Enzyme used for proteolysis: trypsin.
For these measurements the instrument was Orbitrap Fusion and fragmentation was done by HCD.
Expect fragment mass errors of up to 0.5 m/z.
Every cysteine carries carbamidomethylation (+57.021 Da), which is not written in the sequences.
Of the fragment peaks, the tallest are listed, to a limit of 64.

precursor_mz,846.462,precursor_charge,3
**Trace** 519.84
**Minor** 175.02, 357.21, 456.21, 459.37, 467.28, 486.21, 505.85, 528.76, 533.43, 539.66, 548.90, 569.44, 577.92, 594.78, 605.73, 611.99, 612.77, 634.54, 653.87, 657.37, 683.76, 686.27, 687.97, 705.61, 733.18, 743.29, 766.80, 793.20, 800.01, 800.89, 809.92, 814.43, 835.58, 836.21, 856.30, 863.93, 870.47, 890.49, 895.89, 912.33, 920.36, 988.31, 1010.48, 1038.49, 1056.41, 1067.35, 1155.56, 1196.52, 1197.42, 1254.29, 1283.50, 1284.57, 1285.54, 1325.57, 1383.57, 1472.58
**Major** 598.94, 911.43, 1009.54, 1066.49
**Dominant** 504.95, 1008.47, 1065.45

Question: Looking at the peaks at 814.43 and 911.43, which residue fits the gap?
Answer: They sit 97.00 apart, and that matches proline (P) (residue mass 97.05).

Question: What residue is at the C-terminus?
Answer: It is arginine (R).

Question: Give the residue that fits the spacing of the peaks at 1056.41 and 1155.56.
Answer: The residue mass of valine (V) is 99.07, which matches the gap of 99.15.

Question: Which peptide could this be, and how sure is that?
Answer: IKDEIGAEVTVVSMGPPQAEVVLR 99%

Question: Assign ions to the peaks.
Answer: y(1) (175.02); b(3) (357.21); y(8)++ (456.21); y(4) (486.21); y(9)++ (504.95); b(10)++ (528.76); y(10)++ (533.43); y(11)++ (598.94); y(6) (686.27); y(7) (814.43); b(8) (856.30); y(8) (911.43); y(8) iso1 (912.33); y(9) (1008.47); y(9) iso1 (1009.54); b(10)-H2O (1038.49); b(10) (1056.41); y(10) (1065.45); y(10) iso1 (1066.49); b(11) (1155.56); y(11) (1196.52); y(11) iso1 (1197.42); y(12) (1283.50); y(12) iso1 (1284.57); b(14) (1472.58)

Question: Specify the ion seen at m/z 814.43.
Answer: m/z 814.43, ion y(7), the last 7 residues (QAEVVLR), charge 1+.

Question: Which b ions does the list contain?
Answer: b3, b8, b10, b11 and b14.

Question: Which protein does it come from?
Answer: Electron transfer flavoprotein small subunit (HMPREF0389_00743, D6GPX0), residues 48 to 71.

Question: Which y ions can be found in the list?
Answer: y1, y4, y6, y7, y8, y9, y10, y11 and y12.